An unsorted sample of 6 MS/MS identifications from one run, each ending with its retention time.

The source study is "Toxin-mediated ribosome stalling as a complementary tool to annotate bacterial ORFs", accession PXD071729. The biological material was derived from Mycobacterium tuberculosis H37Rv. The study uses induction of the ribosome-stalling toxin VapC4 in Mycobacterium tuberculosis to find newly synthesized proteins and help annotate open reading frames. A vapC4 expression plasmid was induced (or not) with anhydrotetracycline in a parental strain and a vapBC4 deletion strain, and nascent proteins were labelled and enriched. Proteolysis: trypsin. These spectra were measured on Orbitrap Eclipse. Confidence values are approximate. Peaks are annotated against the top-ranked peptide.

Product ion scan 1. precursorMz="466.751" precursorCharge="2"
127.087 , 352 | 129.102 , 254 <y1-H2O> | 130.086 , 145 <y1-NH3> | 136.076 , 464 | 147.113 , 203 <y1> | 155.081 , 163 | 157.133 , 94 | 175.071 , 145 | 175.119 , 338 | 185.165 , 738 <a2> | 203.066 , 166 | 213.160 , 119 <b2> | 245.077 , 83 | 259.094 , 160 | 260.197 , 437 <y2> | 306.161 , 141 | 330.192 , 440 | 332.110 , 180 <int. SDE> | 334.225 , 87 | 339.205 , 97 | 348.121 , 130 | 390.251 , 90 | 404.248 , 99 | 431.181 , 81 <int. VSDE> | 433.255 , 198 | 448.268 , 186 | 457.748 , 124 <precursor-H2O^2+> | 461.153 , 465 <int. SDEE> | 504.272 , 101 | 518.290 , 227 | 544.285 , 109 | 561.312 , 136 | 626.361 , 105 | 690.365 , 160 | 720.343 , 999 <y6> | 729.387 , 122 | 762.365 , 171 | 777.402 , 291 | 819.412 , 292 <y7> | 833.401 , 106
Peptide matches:
1. IVSDEEIK (confidence 99%)
RT: 36.4 min

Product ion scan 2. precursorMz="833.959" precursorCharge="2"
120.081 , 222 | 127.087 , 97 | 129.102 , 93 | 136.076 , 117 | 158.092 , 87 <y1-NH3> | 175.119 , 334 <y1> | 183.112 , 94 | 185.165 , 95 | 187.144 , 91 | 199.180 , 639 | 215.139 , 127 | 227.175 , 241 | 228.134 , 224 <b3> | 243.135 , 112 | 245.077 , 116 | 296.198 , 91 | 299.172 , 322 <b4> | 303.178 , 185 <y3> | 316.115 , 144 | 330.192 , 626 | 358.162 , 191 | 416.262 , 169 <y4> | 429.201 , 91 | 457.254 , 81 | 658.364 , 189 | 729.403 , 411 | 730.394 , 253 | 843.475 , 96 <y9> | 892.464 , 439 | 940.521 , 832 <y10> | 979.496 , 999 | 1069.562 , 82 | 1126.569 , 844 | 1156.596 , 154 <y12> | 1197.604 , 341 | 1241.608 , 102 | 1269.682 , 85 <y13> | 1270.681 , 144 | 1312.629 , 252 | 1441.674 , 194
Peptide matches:
1. GAVAVLTDPAGVAEIAGR (confidence 99%)
Likely also present: LLEDAFSYANQLGAR, charge 2, m/z 834.42; its peaks: b2 227.18, y6 658.36, y7 729.40, y8 892.46, y9 979.50, y10 1126.57, y11 1197.60, y12 1312.63, y13 1441.67
RT: 95.7 min

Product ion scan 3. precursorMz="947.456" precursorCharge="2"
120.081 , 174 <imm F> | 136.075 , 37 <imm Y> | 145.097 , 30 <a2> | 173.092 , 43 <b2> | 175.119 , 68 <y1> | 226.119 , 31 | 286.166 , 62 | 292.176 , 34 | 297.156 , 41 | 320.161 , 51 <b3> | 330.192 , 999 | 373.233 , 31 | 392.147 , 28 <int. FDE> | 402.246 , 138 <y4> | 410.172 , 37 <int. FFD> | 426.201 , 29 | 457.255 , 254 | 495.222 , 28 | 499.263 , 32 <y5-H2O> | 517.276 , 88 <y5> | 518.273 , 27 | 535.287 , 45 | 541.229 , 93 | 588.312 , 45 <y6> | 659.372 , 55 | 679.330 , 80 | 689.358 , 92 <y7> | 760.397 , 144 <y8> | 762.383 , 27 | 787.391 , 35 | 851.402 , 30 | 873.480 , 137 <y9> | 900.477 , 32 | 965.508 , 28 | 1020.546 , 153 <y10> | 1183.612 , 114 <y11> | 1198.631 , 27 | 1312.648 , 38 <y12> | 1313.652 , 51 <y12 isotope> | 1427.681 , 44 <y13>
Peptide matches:
1. TAFFDEYFLATADAGVR (confidence 99%)
RT: 110.7 min

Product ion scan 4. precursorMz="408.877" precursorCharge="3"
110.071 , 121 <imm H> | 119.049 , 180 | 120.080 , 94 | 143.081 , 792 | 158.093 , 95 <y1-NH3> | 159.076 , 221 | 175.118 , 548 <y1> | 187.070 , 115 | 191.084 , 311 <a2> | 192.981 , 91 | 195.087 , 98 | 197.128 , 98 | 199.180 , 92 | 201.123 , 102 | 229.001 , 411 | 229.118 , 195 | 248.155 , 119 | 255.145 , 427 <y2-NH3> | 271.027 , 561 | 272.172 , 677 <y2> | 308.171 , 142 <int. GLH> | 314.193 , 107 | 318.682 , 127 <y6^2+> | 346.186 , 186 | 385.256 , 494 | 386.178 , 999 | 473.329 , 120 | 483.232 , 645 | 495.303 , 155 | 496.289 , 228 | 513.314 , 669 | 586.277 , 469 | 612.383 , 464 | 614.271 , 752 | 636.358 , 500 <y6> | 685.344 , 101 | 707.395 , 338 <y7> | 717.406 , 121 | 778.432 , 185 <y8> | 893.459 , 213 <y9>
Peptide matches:
1. SMIDAAGGLHPR (confidence 98%)
Likely also present: RNDPMVQIPR, charge 3, m/z 409.22; its peaks: y3 385.26, b3 386.18, b4 483.23, y4 513.31, y5 612.38, b5 614.27
RT: 56.4 min

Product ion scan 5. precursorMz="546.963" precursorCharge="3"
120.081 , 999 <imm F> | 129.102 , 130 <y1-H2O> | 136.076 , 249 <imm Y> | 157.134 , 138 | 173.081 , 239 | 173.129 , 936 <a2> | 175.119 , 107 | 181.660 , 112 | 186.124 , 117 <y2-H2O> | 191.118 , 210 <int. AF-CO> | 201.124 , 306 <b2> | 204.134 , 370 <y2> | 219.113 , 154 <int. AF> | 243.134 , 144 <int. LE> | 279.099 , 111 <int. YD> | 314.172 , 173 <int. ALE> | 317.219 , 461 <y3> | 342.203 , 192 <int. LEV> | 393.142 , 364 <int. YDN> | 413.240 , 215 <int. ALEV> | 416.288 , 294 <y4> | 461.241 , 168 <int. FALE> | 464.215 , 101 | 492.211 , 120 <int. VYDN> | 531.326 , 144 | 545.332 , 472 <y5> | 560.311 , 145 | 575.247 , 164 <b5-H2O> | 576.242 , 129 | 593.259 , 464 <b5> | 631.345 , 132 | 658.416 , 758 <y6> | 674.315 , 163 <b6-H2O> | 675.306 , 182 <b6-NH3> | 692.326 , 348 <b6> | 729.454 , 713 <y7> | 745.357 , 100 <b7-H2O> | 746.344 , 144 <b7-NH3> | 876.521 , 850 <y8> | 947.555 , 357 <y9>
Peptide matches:
1. TVYDNVAFALEVIGK (confidence 99%)
RT: 114.2 min

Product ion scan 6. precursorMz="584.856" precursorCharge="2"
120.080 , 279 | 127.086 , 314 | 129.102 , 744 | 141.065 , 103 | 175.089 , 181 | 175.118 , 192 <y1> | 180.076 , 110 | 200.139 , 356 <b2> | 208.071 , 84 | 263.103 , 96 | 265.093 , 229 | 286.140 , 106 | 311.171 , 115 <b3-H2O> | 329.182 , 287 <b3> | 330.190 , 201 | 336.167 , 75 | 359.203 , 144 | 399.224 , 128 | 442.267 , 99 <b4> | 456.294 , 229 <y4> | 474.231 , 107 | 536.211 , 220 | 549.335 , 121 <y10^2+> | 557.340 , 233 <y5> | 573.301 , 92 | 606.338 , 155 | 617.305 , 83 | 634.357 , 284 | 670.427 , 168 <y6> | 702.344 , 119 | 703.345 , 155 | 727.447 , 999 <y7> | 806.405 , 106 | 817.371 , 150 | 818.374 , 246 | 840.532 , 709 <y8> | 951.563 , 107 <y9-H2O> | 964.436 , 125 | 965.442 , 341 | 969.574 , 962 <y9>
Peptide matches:
1. AKELGLTPLAR (confidence 99%)
Likely also present: AMFDEVDSPR, charge 2, m/z 583.76; its peaks: y3 359.20, y4 474.23, y5 573.30, y6 702.34, y7 817.37, y8 964.44
RT: 61.2 min